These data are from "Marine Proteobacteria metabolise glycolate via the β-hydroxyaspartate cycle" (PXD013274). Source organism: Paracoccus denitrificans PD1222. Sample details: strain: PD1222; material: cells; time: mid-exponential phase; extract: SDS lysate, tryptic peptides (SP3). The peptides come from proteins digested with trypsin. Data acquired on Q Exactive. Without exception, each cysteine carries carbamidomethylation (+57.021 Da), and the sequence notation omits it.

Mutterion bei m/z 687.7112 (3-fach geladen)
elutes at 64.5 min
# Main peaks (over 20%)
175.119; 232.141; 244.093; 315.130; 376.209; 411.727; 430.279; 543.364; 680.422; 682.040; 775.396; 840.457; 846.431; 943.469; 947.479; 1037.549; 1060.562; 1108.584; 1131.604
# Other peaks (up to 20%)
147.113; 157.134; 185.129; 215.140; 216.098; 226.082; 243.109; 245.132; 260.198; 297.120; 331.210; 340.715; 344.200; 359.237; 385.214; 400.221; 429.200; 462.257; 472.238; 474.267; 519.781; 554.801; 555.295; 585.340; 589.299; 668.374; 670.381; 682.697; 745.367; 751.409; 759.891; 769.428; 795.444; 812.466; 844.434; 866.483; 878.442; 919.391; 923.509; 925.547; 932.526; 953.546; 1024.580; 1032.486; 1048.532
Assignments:
y1 +R	175.119
y2 +G	232.141
y3 +V	331.210
y4 +V	430.279
y5 +I	543.364
y6 +H	680.422
y6^2+	340.715
y7 +D	795.444
y8 +A	866.483
y9 +G	923.509
y9^2+	462.257
y10 +N	1037.549
y11 +A	1108.584
y11^2+	554.801
b6	668.374
b7 +T	769.428
b7^2+	385.214
b8 +A	840.457
b9 +I	953.546
b10 +A	1024.580
b15^2+	759.891
b7-H2O	751.409
b7-H2O^2+	376.209
b8-H2O^2+	411.727
a8	812.466
a9	925.547
precursor-NH3^3+	682.040
AI-CO internal	157.134
AI internal	185.129
ANG internal	243.109
GAD internal	244.093
Interpretation: RIETPATAIANGADHIVVGR
Certainty: secure, 99%
PTMs: none; Matched intensity: 50%; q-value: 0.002; Neutral mass: 2060.112 Da; Residues the ladder does not order: R1-A6